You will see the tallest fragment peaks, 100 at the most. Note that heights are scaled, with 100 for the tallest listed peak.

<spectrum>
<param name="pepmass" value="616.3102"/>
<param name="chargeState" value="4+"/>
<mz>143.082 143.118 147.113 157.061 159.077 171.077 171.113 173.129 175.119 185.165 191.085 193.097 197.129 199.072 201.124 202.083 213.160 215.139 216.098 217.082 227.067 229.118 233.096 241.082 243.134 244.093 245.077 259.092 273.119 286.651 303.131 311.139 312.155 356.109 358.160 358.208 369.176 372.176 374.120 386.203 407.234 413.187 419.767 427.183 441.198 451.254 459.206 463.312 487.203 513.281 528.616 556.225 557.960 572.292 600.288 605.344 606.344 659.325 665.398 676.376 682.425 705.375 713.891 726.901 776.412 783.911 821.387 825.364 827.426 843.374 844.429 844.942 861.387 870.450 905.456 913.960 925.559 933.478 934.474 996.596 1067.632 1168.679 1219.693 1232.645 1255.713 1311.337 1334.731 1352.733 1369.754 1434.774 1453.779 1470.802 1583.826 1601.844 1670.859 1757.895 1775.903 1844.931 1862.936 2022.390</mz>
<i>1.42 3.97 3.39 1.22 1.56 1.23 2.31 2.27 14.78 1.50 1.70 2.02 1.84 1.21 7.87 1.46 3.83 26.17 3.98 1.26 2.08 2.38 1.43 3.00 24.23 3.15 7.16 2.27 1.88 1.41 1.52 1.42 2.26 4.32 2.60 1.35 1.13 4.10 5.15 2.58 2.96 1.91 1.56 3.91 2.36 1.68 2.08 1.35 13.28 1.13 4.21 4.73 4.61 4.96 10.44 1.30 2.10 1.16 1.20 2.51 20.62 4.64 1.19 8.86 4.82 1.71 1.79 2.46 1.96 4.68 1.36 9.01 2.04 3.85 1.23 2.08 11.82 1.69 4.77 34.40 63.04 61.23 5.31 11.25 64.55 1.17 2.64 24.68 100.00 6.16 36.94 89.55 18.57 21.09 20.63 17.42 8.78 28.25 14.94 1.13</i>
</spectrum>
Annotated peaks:
* 175.119 = y1+
* 682.425 = y6+
* 419.767 = y7++
* 925.559 = y8+
* 996.596 = y9+
* 1067.632 = y10+
* 1168.679 = y11+
* 1255.713 = y12+
* 1369.754 = y13+
* 1470.802 = y14+
* 1601.844 = y15+
* 844.942 = y16++
* 1775.903 = y17+
* 1862.936 = y18+
* 243.134 = b2+
* 372.176 = b3+
* 487.203 = b4+
* 600.288 = b5+
* 861.387 = b8+
* 665.398 = y6-NH3+
* 1352.733 = y13-NH3+
* 676.376 = y13-H2O++
* 1453.779 = y14-NH3+
* 726.901 = y14-H2O++
* 1583.826 = y15-H2O+
* 1670.859 = y16-H2O+
* 1757.895 = y17-H2O+
* 1844.931 = y18-H2O+
* 843.374 = b8-H2O+
* 215.139 = a2+
* 459.206 = a4+
* 572.292 = a5+
* 143.082 = internal-AA
* 159.077 = internal-AS
* 173.129 = internal-IS-CO
* 197.129 = internal-PV
* 201.124 = internal-IS
* 202.083 = internal-NS
* 216.098 = internal-TN
* 217.082 = internal-ED-CO
* 227.067 = internal-ED-H2O
* 229.118 = internal-DI
* 233.096 = internal-MT
* 241.082 = internal-EE-H2O
* 245.077 = internal-ED
* 259.092 = internal-EE
* 303.131 = internal-TNS
* 356.109 = internal-EED-H2O
* 358.160 = internal-EDI
* 374.120 = internal-EED
Top hit: LEEDISSSMTNSTAASRPPVTLR, confident
Mass error: -0.1 ppm
Bonds covered: 17 of 22
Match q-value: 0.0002
Protein's organism: Mus musculus
Neutral mass: 2461.212 Da

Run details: This sample is of Mus musculus origin. Proteins were subjected to digestion with trypsin. Instrument: Q Exactive HF. These are deconvoluted peaks, so an ion of higher charge, the precursor included, can appear at its 1+ m/z.